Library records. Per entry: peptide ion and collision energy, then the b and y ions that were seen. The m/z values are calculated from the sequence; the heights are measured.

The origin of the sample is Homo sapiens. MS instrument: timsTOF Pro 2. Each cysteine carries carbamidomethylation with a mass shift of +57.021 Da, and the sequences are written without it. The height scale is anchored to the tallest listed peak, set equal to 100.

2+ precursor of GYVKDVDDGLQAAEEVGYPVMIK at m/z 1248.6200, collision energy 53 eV
<pre>
391.237 : 53 <y(3)>
587.359 : 96 <y(5)>
662.351 : 8 <b(6)>
750.422 : 15 <y(6)>
777.378 : 47 <b(7)>
807.443 : 100 <y(7)>
892.405 : 51 <b(8)>
1035.554 : 57 <y(9)>
1062.510 : 19 <b(10)>
1306.671 : 59 <y(12)>
</pre>

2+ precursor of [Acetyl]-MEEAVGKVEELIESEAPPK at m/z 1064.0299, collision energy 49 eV
<pre>
341.218 : 65 <y(3)>
432.144 : 84 <b(3)>
503.181 : 100 <b(4)>
602.249 : 61 <b(5)>
659.271 : 38 <b(6)>
757.373 : 64 <y(7)>
886.434 : 44 <b(8)>
983.541 : 44 <y(9)>
1015.477 : 50 <b(9)>
1112.583 : 66 <y(10)>
1144.519 : 66 <b(10)>
1370.687 : 8 <b(12)>
1525.811 : 68 <y(14)>
</pre>

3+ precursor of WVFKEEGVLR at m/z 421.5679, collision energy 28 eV
<pre>
288.203 : 26 <y(2)>
345.684 : 1 <b(5) 2+>
387.271 : 9 <y(3)>
415.740 : 14 <y(7) 2+>
444.293 : 11 <y(4)>
489.274 : 30 <y(8) 2+>
538.809 : 23 <y(9) 2+>
544.792 : 11 <b(9) 2+>
573.336 : 34 <y(5)>
690.361 : 10 <b(5)>
702.378 : 100 <y(6)>
830.473 : 26 <y(7)>
876.425 : 5 <b(7)>
977.541 : 23 <y(8)>
</pre>

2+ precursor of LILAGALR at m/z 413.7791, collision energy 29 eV
<pre>
227.175 : 15 <b(2)>
288.203 : 17 <y(2)>
416.262 : 26 <y(4)>
468.318 : 18 <b(5)>
487.299 : 32 <y(5)>
600.383 : 100 <y(6)>
713.467 : 40 <y(7)>
</pre>

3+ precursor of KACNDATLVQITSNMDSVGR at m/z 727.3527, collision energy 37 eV
<pre>
418.241 : 63 <y(4)>
437.708 : 30 <b(8) 2+>
533.268 : 55 <y(5)>
540.261 : 40 <y(10) 2+>
551.271 : 60 <b(10) 2+>
589.240 : 22 <b(5)>
658.337 : 37 <b(12) 2+>
660.277 : 15 <b(6)>
664.308 : 49 <y(6)>
761.325 : 38 <b(7)>
778.351 : 33 <y(7)>
824.395 : 18 <b(15) 2+>
865.383 : 50 <y(8)>
874.409 : 69 <b(8)>
966.431 : 100 <y(9)>
973.477 : 25 <b(9)>
1079.515 : 20 <y(10)>
1101.536 : 40 <b(10)>
1207.574 : 22 <y(11)>
1214.620 : 26 <b(11)>
</pre>

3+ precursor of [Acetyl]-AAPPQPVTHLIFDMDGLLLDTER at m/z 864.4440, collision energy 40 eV
<pre>
282.145 : 59 <b(3)>
379.198 : 36 <b(4)>
405.209 : 60 <y(3)>
471.246 : 59 <b(9) 2+>
520.236 : 86 <y(4)>
633.320 : 100 <y(5)>
746.404 : 58 <y(6)>
859.488 : 38 <y(7)>
916.510 : 94 <y(8)>
941.484 : 65 <b(9)>
1031.537 : 47 <y(9)>
1155.594 : 51 <y(20) 2+>
1162.577 : 8 <y(10)>
1167.652 : 40 <b(11)>
1204.120 : 85 <y(21) 2+>
1424.673 : 27 <y(12)>
</pre>

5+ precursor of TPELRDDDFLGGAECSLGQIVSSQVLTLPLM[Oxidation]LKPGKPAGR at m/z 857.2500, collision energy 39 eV
<pre>
299.171 : 49 <b(5) 2+>
400.230 : 20 <y(4)>
545.246 : 55 <b(9) 2+>
601.788 : 51 <b(10) 2+>
640.879 : 52 <y(12) 2+>
658.810 : 48 <b(12) 2+>
682.399 : 65 <y(7)>
694.328 : 67 <b(13) 2+>
697.421 : 63 <y(13) 2+>
712.362 : 27 <b(6)>
747.945 : 65 <y(14) 2+>
758.849 : 52 <b(14) 2+>
804.487 : 55 <y(15) 2+>
810.494 : 33 <y(8)>
827.389 : 42 <b(7)>
838.865 : 53 <b(15) 2+>
854.021 : 60 <y(16) 2+>
882.381 : 64 <b(16) 2+>
918.050 : 75 <y(17) 2+>
923.578 : 30 <y(9)>
938.923 : 44 <b(17) 2+>
942.416 : 33 <b(8)>
961.566 : 67 <y(18) 2+>
967.433 : 36 <b(18) 2+>
1005.082 : 5 <y(19) 2+>
1031.463 : 27 <b(19) 2+>
1054.617 : 69 <y(20) 2+>
1088.005 : 100 <b(20) 2+>
1089.485 : 48 <b(9)>
1111.159 : 33 <y(21) 2+>
1137.539 : 37 <b(21) 2+>
1175.188 : 40 <y(22) 2+>
1202.569 : 17 <b(10)>
1203.699 : 35 <y(23) 2+>
1259.590 : 25 <b(11)>
1280.751 : 35 <y(12)>
1288.600 : 33 <b(24) 2+>
1338.135 : 42 <b(25) 2+>
1387.649 : 25 <b(13)>
1516.691 : 46 <b(14)>
</pre>

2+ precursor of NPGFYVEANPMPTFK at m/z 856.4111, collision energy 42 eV
<pre>
294.181 : 92 <y(2)>
416.193 : 48 <b(4)>
492.282 : 98 <y(4)>
579.256 : 84 <b(5)>
720.375 : 100 <y(6)>
834.418 : 43 <y(7)>
878.404 : 55 <b(8)>
905.455 : 52 <y(8)>
1034.498 : 17 <y(9)>
1296.629 : 22 <y(11)>
</pre>

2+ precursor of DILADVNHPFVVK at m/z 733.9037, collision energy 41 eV
<pre>
229.118 : 49 <b(2)>
246.181 : 51 <y(2)>
342.202 : 64 <b(3)>
345.250 : 45 <y(3)>
413.239 : 49 <b(4)>
492.318 : 50 <y(4)>
528.266 : 46 <b(5)>
589.371 : 100 <y(5)>
627.335 : 42 <b(6)>
726.430 : 36 <y(6)>
741.378 : 16 <b(7)>
840.473 : 58 <y(7)>
878.437 : 48 <b(8)>
939.541 : 58 <y(8)>
975.489 : 25 <b(9)>
1054.568 : 44 <y(9)>
1122.558 : 35 <b(10)>
1125.605 : 74 <y(10)>
1221.626 : 23 <b(11)>
1238.689 : 45 <y(11)>
1320.695 : 12 <b(12)>
</pre>

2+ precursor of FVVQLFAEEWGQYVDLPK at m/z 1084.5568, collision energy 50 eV
<pre>
571.345 : 77 <y(5)>
587.355 : 78 <b(5)>
734.424 : 100 <b(6)>
805.461 : 40 <b(7)>
862.467 : 11 <y(7)>
919.488 : 65 <y(8)>
1063.546 : 66 <b(9)>
1105.568 : 51 <y(9)>
1234.610 : 67 <y(10)>
1249.625 : 61 <b(10)>
1363.653 : 82 <y(11)>
1581.758 : 49 <y(13)>
</pre>

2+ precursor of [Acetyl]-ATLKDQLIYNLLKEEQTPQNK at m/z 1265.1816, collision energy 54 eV
<pre>
486.267 : 82 <y(4)>
699.367 : 58 <b(6)>
715.373 : 64 <y(6)>
812.451 : 59 <b(7)>
925.535 : 60 <b(8)>
1101.553 : 94 <y(9)>
1214.638 : 100 <y(10)>
</pre>

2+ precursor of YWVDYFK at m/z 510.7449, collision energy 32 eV
<pre>
294.181 : 22 <y(2)>
350.150 : 27 <b(2)>
449.218 : 1 <b(3)>
457.245 : 21 <y(3)>
564.245 : 7 <b(4)>
572.271 : 44 <y(4)>
671.340 : 100 <y(5)>
727.309 : 6 <b(5)>
857.419 : 47 <y(6)>
874.377 : 4 <b(6)>
</pre>